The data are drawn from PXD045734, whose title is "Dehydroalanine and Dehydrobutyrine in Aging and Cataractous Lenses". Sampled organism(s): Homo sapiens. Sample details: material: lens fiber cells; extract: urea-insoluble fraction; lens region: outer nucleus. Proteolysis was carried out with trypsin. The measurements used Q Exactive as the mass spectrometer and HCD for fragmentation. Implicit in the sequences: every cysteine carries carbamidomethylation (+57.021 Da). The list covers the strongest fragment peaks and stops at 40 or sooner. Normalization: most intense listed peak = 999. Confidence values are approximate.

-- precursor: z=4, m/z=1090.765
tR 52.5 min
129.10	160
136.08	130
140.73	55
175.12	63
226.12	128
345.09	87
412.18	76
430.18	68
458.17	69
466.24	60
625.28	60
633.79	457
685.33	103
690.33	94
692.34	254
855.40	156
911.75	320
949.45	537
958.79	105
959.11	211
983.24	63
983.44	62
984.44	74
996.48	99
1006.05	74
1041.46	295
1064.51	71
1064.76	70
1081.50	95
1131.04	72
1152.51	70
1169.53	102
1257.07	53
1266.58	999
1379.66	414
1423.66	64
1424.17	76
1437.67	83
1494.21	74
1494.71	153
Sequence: not identified
Neutral mass: 4359.031 Da